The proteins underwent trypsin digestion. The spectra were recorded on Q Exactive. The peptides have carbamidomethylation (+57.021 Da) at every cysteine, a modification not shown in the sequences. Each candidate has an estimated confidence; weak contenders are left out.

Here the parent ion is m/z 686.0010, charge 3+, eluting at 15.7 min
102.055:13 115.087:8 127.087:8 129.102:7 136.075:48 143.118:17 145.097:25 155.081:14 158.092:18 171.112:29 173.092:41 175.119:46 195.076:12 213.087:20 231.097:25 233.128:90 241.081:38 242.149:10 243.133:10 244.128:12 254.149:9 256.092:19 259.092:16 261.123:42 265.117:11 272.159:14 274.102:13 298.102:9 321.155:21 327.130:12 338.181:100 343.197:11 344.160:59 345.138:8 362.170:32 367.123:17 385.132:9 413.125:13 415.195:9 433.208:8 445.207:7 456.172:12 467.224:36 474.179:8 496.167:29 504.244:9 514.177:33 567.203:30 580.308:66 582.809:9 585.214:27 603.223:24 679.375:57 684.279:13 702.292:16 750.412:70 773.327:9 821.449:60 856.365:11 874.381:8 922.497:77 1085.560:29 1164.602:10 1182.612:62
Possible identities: {"EEGDTAVATPYTAAVLEYR": 0.99}
Modifications: none
Calculated monoisotopic mass: 2054.9797 Da
Mass error: +0.7 ppm
Intensity explained: 89%
Residues whose order the peaks leave open: G3-A6
Assigned peaks: 338.18 [y2] | 233.13 [PY-CO internal] | 922.50 [y8] | 750.41 [y6] | 580.31 [y4] | 1182.61 [y10] | 821.45 [y7] | 344.16 [TPY-H2O internal] | 679.38 [y5] | 136.08 [immonium Y] | 175.12 [y1] | 261.12 [PY internal] | 173.09 [TA internal] | 241.08 [b2-H2O] | 467.22 [y3] | 514.18 [b5-H2O] | 362.17 [TPY internal] | 171.11 [AV internal] | 1085.56 [y9] | 585.21 [b6-H2O] | 145.10 [TA-CO internal] | 231.10 [a2] | 603.22 [b6] | 321.16 [y2-NH3] | 256.09 [GDT-H2O internal] | 158.09 [y1-NH3] | 143.12 [AV-CO internal] | 259.09 [b2] | 702.29 [b7] | 272.16 [TAV internal] | 155.08 [TA-H2O internal] | 274.10 [GDT internal] | 684.28 [b7-H2O] | 102.06 [a1] | 413.13 [b4-H2O] | 244.13 [TAA internal] | 856.37 [b9-H2O] | 343.20 [TAVA internal] | 265.12 [YT internal] | 1164.60 [y10-H2O] | 243.13 [LE internal] | 242.15 [AVA internal] | 773.33 [b8] | 504.24 [PYTAA internal] | 582.81 [y10-H2O²⁺] | 298.10 [b3-H2O] | 254.15 [TAV-H2O internal] | 874.38 [b9] | 345.14 [GDTA internal] | 433.21 [ATPY internal]